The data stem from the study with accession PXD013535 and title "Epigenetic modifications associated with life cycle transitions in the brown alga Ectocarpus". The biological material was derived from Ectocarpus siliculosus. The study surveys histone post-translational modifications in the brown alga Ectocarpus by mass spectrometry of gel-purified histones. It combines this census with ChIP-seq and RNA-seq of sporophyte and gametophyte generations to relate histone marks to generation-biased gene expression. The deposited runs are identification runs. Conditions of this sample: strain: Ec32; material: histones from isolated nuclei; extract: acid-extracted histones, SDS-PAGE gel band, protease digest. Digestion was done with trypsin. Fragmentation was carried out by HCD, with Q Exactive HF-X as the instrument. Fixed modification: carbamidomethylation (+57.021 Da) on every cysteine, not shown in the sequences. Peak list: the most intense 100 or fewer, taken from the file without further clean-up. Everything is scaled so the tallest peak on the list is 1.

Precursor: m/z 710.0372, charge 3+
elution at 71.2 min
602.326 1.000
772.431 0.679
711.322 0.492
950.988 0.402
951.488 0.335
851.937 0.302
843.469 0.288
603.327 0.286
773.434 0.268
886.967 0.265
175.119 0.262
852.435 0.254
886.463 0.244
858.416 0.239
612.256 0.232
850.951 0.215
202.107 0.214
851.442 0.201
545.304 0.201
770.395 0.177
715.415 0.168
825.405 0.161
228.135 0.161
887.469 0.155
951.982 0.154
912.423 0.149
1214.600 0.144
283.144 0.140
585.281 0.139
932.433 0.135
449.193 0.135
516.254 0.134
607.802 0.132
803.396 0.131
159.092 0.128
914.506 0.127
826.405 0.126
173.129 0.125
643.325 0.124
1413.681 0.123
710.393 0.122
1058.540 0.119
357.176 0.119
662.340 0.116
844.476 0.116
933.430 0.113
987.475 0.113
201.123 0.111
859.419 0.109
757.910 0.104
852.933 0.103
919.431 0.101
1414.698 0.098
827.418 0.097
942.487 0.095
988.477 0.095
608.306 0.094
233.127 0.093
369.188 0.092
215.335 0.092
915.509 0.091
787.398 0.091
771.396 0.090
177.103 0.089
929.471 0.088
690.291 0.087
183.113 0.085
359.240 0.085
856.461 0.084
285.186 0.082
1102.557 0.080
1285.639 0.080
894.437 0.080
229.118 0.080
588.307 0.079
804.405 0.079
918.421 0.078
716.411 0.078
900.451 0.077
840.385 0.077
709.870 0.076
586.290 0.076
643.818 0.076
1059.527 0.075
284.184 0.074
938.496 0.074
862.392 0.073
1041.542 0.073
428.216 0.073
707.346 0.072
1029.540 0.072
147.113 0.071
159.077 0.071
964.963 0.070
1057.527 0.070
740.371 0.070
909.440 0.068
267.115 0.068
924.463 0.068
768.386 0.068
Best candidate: AGVEAWRPAFEAAGLGGEAIR, 0.99
Modifications: none | Chemical formula: C95H146N28O28 | Precursor error: +1.7 ppm | Intensity explained: 51% | Bonds covered: 14 of 20 | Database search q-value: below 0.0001 | Protein match: EcxA zinc-binding domain-containing protein (Esi_0038_0051, D8LLX5) | Organism: Ectocarpus siliculosus
Interpreted peaks:
| m/z | ion |
|---|---|
| 175.119 | y1 |
| 359.240 | y3 |
| 545.304 | y5 |
| 602.326 | y6 |
| 715.415 | y7 |
| 772.431 | y8 |
| 843.469 | y9 |
| 914.506 | y10 |
| 757.910 | y15(2+) |
| 850.951 | y16(2+) |
| 886.463 | y17(2+) |
| 950.988 | y18(2+) |
| 228.135 | b3 |
| 357.176 | b4 |
| 428.216 | b5 |
| 770.395 | b7 |
| 938.496 | b9 |
| 1214.600 | b11 |
| 607.802 | b11(2+) |
| 1285.639 | b12 |
| 643.325 | b12(2+) |
| 1413.681 | b14 |
| 707.346 | b14(2+) |
| 942.487 | y18-17(2+) |
| 201.123 | int. VE-28 |
| 229.118 | int. VE |
| 159.092 | Imm-W |
| 603.327 | y6+i |
| 608.306 | b11(2+)+i |
| 716.411 | y7+i |
| 771.396 | b7+i |
| 773.434 | y8+i |
| 844.476 | y9+i |
| 886.967 | y17(2+)+i |
| 887.469 | y17(2+)+2i |
| 915.509 | y10+i |
| 951.488 | y18(2+)+i |
| 951.982 | y18(2+)+2i |